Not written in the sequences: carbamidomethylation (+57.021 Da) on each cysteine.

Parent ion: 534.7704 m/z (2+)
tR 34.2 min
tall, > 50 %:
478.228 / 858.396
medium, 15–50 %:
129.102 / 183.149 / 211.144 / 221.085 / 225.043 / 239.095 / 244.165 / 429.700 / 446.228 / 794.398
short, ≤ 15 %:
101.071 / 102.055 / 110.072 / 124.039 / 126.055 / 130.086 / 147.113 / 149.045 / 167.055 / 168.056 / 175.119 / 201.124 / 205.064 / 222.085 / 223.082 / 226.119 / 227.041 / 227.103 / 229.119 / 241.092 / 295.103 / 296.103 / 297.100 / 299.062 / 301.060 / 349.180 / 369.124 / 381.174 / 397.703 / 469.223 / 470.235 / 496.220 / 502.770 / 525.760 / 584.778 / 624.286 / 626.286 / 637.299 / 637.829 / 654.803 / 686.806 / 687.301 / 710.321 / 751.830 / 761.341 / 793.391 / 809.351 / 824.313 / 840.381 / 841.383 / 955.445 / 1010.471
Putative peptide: LPPHQM[Oxidation]AMK 0.70 / LPPHQMAM[Oxidation]K 0.30
Interpreted peaks for the leading candidate:
mz,ion
478.228,y8^2
858.396,y7
183.149,a2
794.398,y7-CH4SO
129.102,y1-H2O
446.228,y8-CH4SO^2
211.144,b2
429.700,y7^2
147.113,y1
381.174,y6^2
761.341,y6
397.703,y7-CH4SO^2
502.770,parent-CH4SO^2
110.072,Imm-H
130.086,y1-NH3
624.286,y5
525.760,parent-H2O^2
496.220,y4
955.445,y8
101.071,Imm-Q

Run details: Protein cleavage by trypsin. MS instrument: Orbitrap Exploris 480 | fragmentation: HCD.